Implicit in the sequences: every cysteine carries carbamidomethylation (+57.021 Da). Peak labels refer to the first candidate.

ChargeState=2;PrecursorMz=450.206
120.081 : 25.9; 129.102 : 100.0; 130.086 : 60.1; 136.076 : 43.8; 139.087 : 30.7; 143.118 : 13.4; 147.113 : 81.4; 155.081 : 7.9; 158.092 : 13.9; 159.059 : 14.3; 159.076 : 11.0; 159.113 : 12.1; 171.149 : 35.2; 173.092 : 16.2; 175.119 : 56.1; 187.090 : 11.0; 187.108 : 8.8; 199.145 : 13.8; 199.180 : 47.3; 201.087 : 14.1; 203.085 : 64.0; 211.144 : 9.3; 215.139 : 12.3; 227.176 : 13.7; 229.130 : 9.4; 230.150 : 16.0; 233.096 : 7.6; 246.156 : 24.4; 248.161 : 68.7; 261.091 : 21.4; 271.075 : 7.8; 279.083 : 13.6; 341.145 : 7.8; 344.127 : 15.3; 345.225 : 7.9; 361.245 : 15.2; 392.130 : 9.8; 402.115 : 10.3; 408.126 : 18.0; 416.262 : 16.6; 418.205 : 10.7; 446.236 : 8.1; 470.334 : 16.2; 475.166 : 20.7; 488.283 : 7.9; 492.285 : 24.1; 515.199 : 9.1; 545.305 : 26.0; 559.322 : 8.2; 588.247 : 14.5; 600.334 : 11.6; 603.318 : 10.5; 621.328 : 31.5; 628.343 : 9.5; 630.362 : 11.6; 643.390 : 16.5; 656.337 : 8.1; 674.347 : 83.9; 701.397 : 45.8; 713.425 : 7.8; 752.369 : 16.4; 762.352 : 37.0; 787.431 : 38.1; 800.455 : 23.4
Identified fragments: {"147.113": "y1", "248.161": "y2", "361.245": "y3", "492.285": "y4", "621.328": "y5", "752.369": "y6", "279.083": "b2", "408.126": "b3", "129.102": "y1-H2O", "130.086": "y1-NH3", "230.150": "y2-H2O", "603.318": "y5-H2O", "344.127": "b3-CH4SO", "475.166": "b4-CH4SO", "418.205": "prec-CH4SO^2", "392.130": "internal-MEM"}
Candidates:
- M(ox)MEMITK (0.98)
PTMs: oxidation on M1
Intensity explained: 35%
Precursor neutral mass: 898.397 Da
Order not shown by the fragments: none

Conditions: Digestion was done with trypsin. Tandem mass spectra were obtained on Q Exactive HF by means of HCD fragmentation.